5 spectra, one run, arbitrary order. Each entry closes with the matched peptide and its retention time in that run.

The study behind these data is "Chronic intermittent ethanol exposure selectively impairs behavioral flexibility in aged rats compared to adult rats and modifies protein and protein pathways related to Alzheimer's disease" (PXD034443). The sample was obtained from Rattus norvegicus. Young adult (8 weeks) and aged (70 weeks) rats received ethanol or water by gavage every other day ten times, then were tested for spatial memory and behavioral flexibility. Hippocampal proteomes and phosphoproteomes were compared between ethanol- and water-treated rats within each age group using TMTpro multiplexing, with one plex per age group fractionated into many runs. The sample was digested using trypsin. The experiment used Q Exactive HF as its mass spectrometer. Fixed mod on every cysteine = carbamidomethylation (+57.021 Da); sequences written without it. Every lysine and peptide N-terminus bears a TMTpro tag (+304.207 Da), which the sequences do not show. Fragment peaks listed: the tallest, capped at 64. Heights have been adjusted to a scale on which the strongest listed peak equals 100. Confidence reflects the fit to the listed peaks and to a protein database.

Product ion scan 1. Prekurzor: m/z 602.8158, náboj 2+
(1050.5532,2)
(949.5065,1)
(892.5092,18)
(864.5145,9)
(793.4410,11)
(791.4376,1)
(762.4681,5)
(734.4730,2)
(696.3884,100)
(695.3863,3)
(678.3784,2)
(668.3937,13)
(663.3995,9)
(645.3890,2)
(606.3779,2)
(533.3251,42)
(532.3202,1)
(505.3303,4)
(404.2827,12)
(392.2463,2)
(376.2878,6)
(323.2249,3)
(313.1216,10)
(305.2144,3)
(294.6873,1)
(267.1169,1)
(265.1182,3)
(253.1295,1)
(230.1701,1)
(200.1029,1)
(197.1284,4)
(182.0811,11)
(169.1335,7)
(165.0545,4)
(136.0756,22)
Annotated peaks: 182.0811 is y1 | 313.1216 is y2 | 404.2827 is b1 | 533.3251 is b2 | 696.3884 is b3 | 793.4410 is b4 | 892.5092 is b5 | 678.3784 is b3-H2O | 376.2878 is a1 | 505.3303 is a2 | 668.3937 is a3 | 864.5145 is a5 | 169.1335 is int. PV-CO | 197.1284 is int. PV | 136.0756 is immonium Y | 305.2144 is tag ion
ID: VEYPVMY, 99%
Eluted at 83.1 min

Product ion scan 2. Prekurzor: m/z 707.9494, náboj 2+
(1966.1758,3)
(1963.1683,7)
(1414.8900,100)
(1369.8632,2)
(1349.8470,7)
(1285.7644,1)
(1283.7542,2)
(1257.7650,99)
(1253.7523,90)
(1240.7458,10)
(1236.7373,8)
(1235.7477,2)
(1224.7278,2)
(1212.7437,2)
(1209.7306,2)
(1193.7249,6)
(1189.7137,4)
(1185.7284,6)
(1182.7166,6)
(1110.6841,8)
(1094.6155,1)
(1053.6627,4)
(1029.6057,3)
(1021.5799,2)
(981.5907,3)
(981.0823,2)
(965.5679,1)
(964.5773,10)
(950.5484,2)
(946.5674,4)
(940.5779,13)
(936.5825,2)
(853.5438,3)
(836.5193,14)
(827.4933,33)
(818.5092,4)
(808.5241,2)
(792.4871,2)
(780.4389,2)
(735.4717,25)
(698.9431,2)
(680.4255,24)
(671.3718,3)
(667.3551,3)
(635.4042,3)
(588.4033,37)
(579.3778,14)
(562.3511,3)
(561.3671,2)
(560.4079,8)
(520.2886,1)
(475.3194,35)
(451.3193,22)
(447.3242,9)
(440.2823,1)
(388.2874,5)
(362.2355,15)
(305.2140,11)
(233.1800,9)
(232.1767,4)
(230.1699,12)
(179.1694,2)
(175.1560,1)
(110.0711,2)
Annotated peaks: 451.3193 is y1 | 579.3778 is y2 | 680.4255 is y3 | 827.4933 is y4 | 940.5779 is y5 | 1053.6627 is y6 | 362.2355 is b1 | 475.3194 is b2 | 588.4033 is b3 | 735.4717 is b4 | 836.5193 is b5 | 964.5773 is b6 | 561.3671 is y2-H2O | 562.3511 is y2-NH3 | 818.5092 is b5-H2O | 946.5674 is b6-H2O | 447.3242 is a2 | 560.4079 is a3 | 808.5241 is a5 | 936.5825 is a6 | 698.9431 is parent-H2O²⁺ | 1414.8900 is parent | 305.2140 is tag ion
ID: GLIFTQK, 99%
Eluted at 66.5 min

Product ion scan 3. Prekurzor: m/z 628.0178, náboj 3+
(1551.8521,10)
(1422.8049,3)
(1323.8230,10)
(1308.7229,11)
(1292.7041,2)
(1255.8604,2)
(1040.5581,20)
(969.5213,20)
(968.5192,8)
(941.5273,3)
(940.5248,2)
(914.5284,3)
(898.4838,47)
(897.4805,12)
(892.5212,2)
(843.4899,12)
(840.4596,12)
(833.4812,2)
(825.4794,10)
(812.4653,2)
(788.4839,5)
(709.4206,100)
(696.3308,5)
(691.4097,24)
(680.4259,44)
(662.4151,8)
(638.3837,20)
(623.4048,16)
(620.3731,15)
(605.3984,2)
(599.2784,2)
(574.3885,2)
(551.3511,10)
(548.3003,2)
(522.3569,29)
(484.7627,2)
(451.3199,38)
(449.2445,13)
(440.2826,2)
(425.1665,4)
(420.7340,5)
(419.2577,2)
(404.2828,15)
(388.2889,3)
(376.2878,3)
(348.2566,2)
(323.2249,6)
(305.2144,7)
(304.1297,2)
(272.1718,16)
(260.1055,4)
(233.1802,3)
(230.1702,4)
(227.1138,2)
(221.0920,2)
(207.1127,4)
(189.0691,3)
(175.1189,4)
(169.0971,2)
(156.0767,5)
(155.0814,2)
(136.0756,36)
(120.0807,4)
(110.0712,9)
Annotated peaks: 451.3199 is y1 | 522.3569 is y2 | 623.4048 is y3 | 680.4259 is y4 | 843.4899 is y5 | 914.5284 is y6 | 404.2828 is b1 | 551.3511 is b2 | 638.3837 is b3 | 709.4206 is b4 | 840.4596 is b5 | 897.4805 is b6 | 968.5192 is b7 | 605.3984 is y3-H2O | 662.4151 is y4-H2O | 825.4794 is y5-H2O | 620.3731 is b3-H2O | 691.4097 is b4-H2O | 376.2878 is a1 | 812.4653 is a5 | 940.5248 is a7 | 941.5273 is parent²⁺ | 189.0691 is int. MG | 221.0920 is int. YG | 260.1055 is int. AMG | 120.0807 is immonium F | 136.0756 is immonium Y | 305.2144 is tag ion
ID: VFSAMGAAYGTAK, 99%
Eluted at 72.5 min

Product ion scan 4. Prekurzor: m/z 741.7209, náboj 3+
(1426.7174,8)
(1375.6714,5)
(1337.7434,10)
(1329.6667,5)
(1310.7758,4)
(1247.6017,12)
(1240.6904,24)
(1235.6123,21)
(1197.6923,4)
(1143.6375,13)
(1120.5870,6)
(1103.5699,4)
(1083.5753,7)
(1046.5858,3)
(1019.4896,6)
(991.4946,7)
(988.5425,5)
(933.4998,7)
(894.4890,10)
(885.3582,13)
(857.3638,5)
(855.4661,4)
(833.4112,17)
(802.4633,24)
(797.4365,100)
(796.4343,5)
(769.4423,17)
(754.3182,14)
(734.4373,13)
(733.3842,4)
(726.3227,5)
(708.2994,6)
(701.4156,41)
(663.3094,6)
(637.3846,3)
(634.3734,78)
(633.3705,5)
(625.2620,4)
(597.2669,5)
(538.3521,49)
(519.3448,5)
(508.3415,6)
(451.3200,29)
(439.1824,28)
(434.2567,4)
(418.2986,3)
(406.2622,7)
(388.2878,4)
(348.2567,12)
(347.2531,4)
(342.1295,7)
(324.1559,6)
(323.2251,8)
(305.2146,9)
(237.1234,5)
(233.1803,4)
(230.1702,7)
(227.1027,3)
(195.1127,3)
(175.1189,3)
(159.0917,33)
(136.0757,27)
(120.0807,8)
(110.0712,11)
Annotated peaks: 451.3200 is y1 | 538.3521 is y2 | 701.4156 is y3 | 802.4633 is y4 | 988.5425 is y5 | 1103.5699 is y6 | 1329.6667 is y8 | 1426.7174 is y9 | 406.2622 is b1 | 519.3448 is b2 | 634.3734 is b3 | 797.4365 is b4 | 894.4890 is b5 | 1120.5870 is b7 | 1235.6123 is b8 | 769.4423 is a4 | 195.1127 is int. PP | 227.1027 is int. PE | 324.1559 is int. PPE | 342.1295 is int. PED | 439.1824 is int. PPED | 625.2620 is int. PPEDW | 136.0757 is immonium Y | 159.0917 is immonium W | 305.2146 is tag ion
ID: TLDYPPEDWTYSK, 99%
Eluted at 76.5 min

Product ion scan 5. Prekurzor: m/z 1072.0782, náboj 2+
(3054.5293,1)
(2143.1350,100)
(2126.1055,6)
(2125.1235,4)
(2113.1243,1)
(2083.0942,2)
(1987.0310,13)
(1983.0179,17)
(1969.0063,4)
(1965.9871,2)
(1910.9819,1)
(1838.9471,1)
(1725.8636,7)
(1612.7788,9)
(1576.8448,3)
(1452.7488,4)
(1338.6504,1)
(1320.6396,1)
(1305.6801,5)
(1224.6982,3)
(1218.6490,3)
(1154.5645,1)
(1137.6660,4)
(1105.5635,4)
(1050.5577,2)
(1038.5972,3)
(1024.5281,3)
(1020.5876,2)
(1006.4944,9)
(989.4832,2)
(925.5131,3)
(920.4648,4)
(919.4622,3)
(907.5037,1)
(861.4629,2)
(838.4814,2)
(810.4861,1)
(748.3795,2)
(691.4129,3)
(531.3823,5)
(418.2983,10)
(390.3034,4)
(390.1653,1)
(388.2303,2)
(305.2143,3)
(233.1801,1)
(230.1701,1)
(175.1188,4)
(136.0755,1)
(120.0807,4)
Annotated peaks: 175.1188 is y1 | 388.2303 is y3 | 919.4622 is y8 | 1006.4944 is y9 | 1105.5635 is y10 | 1218.6490 is y11 | 1305.6801 is y12 | 1452.7488 is y13 | 1612.7788 is y14 | 1725.8636 is y15 | 418.2983 is b1 | 531.3823 is b2 | 691.4129 is b3 | 838.4814 is b4 | 925.5131 is b5 | 1038.5972 is b6 | 1137.6660 is b7 | 1224.6982 is b8 | 907.5037 is b5-H2O | 1020.5876 is b6-H2O | 390.3034 is a1 | 810.4861 is a4 | 120.0807 is immonium F | 305.2143 is tag ion
ID: LICFSLVSPASFENVR, 99%
Eluted at 97.5 min